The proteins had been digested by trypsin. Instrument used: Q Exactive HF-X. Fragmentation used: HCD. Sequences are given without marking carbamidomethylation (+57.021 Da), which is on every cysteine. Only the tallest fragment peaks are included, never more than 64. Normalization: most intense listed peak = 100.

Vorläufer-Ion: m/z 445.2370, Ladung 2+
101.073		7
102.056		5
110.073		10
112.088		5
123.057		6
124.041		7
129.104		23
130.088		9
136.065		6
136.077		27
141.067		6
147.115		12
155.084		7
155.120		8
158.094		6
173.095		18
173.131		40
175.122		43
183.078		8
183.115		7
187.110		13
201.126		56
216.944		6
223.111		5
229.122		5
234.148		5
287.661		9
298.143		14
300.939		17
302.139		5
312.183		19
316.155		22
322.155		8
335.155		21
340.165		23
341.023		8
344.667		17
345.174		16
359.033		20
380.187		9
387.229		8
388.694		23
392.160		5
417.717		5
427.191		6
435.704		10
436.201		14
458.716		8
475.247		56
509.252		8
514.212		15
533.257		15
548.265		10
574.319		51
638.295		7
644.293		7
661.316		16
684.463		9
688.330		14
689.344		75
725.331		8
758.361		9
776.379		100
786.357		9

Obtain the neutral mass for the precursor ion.
Neutral mass = 2 × (m/z − 1.00728) = 888.459 Da.

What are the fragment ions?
[(175.122, "y1"), (312.183, "y2"), (475.247, "y3"), (574.319, "y4"), (287.661, "y4++"), (689.344, "y5"), (345.174, "y5++"), (776.379, "y6"), (388.694, "y6++"), (201.126, "b2"), (316.155, "b3"), (158.094, "y1-NH3"), (758.361, "y6-H2O"), (183.115, "b2-H2O"), (298.143, "b3-H2O"), (173.131, "a2"), (302.139, "int SDV"), (110.073, "imm H"), (112.088, "imm R-NH3"), (136.077, "imm Y")]

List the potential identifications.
{"LSDVYHR": 0.99}

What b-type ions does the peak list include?
b2 and b3.

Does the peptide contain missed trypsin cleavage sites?
None present.

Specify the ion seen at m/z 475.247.
Assignment for m/z 475.247: y3, i.e. the last 3 residues (YHR), charge 1+.

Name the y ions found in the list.
y1, y2, y3, y4, y5 and y6.